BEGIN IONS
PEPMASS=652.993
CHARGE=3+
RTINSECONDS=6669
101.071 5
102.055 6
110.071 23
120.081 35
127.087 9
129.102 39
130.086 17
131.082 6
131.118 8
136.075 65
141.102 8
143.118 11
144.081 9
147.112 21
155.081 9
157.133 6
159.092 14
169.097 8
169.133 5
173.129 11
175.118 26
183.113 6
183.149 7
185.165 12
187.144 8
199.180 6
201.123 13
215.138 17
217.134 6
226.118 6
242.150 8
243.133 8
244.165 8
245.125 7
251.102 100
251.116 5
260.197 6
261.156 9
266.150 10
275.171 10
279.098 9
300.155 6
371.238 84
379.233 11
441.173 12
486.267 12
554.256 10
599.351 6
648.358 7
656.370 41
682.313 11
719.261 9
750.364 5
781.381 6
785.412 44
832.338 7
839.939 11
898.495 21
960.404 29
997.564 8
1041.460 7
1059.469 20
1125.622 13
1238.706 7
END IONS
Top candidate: DYSSEHIQVLEGLDPVR (99%)
PTMs: none | Intensity explained: 61% | Bond coverage: 11 of 16 | Precursor neutral mass: 1955.957 Da
Peak identities:
imm Q 101.071
imm E 102.055
imm H 110.071
imm Y 136.075
y1 175.118
int. LE-CO 215.138
int. IQ 242.150
int. LE 243.133
a2 251.102
b2 279.098
int. LEG 300.155
y3 371.238
int. SSEH 441.173
y4 486.267
y5 599.351
y6 656.370
b6 719.261
y7 785.412
b7 832.338
y15(2+) 839.939
y8 898.495
b8 960.404
y9 997.564
b9-H2O 1041.460
b9 1059.469
y10 1125.622
y11 1238.706

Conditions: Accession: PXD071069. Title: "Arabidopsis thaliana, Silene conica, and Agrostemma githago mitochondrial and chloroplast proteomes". Sample conditions: organism: Arabidopsis thaliana; strain: Col-0; material: purified chloroplasts from rosette leaves; time: about 9 weeks after sowing; medium: potting mix, short day (10 h light); extract: PreOmics iST lysis, S-trap tryptic digest. The protein sample was treated with trypsin for digestion. Which instrument and fragmentation? Q Exactive HF and HCD.